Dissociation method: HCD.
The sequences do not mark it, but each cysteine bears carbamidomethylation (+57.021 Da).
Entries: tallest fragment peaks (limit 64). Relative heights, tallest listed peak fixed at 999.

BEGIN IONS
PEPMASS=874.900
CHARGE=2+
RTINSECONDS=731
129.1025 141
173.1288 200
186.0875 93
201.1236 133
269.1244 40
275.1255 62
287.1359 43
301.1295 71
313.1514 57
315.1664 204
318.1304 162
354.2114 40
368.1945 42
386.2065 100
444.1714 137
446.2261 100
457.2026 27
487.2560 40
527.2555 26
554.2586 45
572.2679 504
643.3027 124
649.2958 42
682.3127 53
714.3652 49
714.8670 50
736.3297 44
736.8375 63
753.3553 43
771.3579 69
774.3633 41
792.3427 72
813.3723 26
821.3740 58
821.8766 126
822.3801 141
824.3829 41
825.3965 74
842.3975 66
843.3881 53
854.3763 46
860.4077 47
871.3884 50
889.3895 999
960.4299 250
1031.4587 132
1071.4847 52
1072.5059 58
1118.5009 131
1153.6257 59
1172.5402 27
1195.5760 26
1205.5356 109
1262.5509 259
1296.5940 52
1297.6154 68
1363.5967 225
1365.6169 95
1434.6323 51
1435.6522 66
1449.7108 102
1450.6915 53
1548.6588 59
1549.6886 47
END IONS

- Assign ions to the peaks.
  318.1304	y3 +PSD
446.2261	y4 +K
792.3427	y8
889.3895	y9 +P
960.4299	y10 +A
1031.4587	y11 +A
1118.5009	y12 +S
1205.5356	y13 +S
1262.5509	y14 +G
1363.5967	y15 +T
682.3127	y15^2
1434.6323	y16 +A
1548.6588	y17 +N
824.3829	y18^2 +V
201.1236	b2 +TV
315.1664	b3 +N
386.2065	b4 +A
487.2560	b5 +T
860.4077	b10
871.3884	y9-18
368.1945	b4-18
527.2555	b6-17
771.3579	b9-18
842.3975	b10-18
843.3881	b10-17
173.1288	a2
186.0875	internal-NA
269.1244	internal-NAT-18
287.1359	internal-NAT
313.1514	internal-APGS
444.1714	internal-PGSSD
572.2679	internal-PGSSDK

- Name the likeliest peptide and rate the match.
  TVNATGSSAAPGSSDKPSD [confident, 99%]

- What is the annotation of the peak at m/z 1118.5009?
  The ion y12 accounts for m/z 1118.5009: the last 12 residues (SAAPGSSDKPSD), charge 1+.

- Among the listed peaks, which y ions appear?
  y3, y4, y8, y9, y10, y11, y12, y13, y14, y15, y16, y17 and y18.